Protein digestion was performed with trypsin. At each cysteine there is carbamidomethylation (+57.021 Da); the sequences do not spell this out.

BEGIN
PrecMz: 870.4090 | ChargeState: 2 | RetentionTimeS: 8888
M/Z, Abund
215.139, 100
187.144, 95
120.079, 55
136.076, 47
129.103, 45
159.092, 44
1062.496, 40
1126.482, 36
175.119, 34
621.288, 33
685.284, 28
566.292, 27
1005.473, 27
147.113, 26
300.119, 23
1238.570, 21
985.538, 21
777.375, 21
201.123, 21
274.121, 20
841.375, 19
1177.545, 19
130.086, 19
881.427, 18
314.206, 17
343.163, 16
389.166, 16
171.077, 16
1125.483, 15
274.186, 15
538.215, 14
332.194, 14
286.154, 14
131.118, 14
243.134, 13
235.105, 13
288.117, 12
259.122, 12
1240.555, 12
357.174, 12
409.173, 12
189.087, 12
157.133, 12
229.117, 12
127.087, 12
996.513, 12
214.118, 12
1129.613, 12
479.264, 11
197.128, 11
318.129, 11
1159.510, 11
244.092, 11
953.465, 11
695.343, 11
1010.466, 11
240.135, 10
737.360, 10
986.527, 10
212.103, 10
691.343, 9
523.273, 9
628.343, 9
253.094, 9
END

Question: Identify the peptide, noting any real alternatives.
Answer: TSEALIDEWESFGQK 99%

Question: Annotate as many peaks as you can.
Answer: imm F = 120.079 | y1-H2O = 129.103 | imm W = 159.092 | y5 = 566.292 | y1 = 147.113 | b3-H2O = 300.119 | y10 = 1238.570 | y1-NH3 = 130.086 | y7 = 881.427 | b4 = 389.166 | b2-H2O = 171.077 | y9 = 1125.483 | y3 = 332.194 | SEA internal = 288.117 | b2 = 189.087 | y4 = 479.264 | b3 = 318.129 | y6 = 695.343 | y8 = 1010.466

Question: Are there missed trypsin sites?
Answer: None were missed.